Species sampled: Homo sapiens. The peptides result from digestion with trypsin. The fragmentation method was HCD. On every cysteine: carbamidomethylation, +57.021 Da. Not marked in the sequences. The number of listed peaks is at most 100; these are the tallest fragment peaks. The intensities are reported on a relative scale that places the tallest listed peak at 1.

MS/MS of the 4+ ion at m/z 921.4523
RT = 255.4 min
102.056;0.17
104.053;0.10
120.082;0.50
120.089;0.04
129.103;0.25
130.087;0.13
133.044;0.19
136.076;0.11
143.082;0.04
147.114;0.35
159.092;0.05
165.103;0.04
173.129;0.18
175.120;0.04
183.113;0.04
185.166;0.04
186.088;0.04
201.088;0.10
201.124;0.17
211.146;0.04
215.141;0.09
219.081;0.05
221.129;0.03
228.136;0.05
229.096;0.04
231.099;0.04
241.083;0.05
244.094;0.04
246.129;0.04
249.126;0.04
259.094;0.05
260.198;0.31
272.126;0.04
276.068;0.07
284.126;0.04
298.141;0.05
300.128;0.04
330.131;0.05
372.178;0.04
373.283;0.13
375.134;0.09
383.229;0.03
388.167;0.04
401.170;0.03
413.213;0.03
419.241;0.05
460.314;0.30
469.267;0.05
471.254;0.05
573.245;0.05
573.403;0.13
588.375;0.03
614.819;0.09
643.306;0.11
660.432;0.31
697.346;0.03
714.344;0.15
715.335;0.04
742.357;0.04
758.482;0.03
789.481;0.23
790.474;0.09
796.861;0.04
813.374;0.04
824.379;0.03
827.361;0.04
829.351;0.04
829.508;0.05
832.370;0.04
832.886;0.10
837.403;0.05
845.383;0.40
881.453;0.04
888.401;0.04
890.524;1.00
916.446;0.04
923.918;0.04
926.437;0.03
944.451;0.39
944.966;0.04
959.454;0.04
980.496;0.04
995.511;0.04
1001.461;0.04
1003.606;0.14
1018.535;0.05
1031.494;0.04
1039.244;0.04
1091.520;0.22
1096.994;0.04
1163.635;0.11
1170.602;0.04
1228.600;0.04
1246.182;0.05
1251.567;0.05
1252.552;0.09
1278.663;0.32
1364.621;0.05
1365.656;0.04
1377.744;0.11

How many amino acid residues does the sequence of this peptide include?
The peptide has 33 residues.

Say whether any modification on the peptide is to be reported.
No reportable modification.

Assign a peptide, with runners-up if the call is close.
KNDIGDAMVFCLNNAEAAEEIVDCITESLSILK - secure, 99%

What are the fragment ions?
102.056 = immonium E; 104.053 = immonium M; 120.082 = immonium F; 129.103 = y1-H2O; 130.087 = y1-NH3; 133.044 = immonium C(cam); 143.082 = int(AA); 147.114 = y1; 173.129 = int(SL-CO); 183.113 = int(SL-H2O); 186.088 = int(NA); 201.088 = int(AE); 201.124 = int(SL); 215.141 = int(IT); 228.136 = int(LN); 229.096 = int(NN); 231.099 = int(TE); 241.083 = int(EE-H2O); 244.094 = int(GDA); 259.094 = int(EE); 260.198 = y2; 272.126 = int(AEA); 276.068 = int(DC); 330.131 = int(AEE); 372.178 = int(EEI); 373.283 = y3; 375.134 = int(VDC); 388.167 = int(CLN); 401.170 = int(DIGD); 413.213 = int(LNNA); 460.314 = y4; 471.254 = b4; 573.403 = y5; 643.306 = b6; 660.432 = y6; 714.344 = b7; 789.481 = y7; 796.861 = b14²⁺; 827.361 = b8-H2O; 845.383 = b8; 888.401 = b16-NH3²⁺; 890.524 = y8; 923.918 = b17-NH3²⁺; 926.437 = b9-H2O; 944.451 = b9; 1003.606 = y9; 1091.520 = b10; 1096.994 = b20²⁺; 1163.635 = y10; 1251.567 = b11; 1278.663 = y11; 1364.621 = b12; 1377.744 = y12

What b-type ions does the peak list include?
b4, b6, b7, b8, b9, b10, b11, b12, b14 and b20.

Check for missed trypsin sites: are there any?
The peptide has 1, after K1.

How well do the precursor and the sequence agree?
Error +6.1 ppm vs. calculated m/z 921.4467.